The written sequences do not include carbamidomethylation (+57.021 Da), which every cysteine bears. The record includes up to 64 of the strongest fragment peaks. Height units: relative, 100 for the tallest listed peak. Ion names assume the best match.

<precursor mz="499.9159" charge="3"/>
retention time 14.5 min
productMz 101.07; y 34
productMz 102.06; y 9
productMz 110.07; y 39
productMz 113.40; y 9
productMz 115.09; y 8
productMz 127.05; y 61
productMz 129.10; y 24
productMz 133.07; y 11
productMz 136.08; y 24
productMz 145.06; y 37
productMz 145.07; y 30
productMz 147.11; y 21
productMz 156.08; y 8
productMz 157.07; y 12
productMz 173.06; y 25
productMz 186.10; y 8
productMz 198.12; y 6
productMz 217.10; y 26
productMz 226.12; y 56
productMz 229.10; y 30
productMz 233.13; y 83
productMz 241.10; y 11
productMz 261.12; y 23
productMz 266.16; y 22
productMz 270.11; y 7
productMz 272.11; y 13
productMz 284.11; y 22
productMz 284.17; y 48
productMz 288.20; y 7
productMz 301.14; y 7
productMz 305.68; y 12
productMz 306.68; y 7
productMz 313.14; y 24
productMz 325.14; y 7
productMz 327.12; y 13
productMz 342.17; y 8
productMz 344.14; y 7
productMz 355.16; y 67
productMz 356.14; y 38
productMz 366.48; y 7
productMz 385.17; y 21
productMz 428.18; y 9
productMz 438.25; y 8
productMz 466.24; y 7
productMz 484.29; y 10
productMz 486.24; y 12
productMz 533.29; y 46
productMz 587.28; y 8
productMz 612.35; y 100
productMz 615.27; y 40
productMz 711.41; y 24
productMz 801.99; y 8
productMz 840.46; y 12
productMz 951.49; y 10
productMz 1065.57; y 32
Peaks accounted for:
mz,ion
147.11,y1+ +K
284.17,y2+ +H
484.29,y4+ +TV
612.35,y6+ +GA
306.68,y6++
711.41,y7+ +V
840.46,y8+ +E
1065.57,y10+ +PQ
533.29,y10++
173.06,b2+ +GD
270.11,b3+ +P
129.10,y1-H2O+
266.16,y2-H2O+
951.49,y9-NH3+
145.06,a2+
355.16,internal PQE
486.24,internal PYPQ
615.27,internal PYPQE
101.07,imm(Q)
102.06,imm(E)
110.07,imm(H)
136.08,imm(Y)
Hits:
1) GDPYPQEVGATVHK (very high)
Formula: C66H100N18O22 | Mass error: -0.1 ppm | Share of listed intensity explained: 52% | Protein's organism: Mus musculus | Neutral mass: 1496.726 Da | Order not fixed by the main ion series: G1-D2, P5-Q6, G9-A10, T11-V12

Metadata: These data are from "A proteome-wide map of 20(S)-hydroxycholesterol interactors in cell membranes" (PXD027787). Organism of origin: Mus musculus. Conditions of this sample: strain: NIH3T3; material: cell lysate; extract: biotinylated 20(S)-hydroxycholesterol probe pulldown. The enzyme used for digestion was trypsin. The spectra were recorded with HCD fragmentation.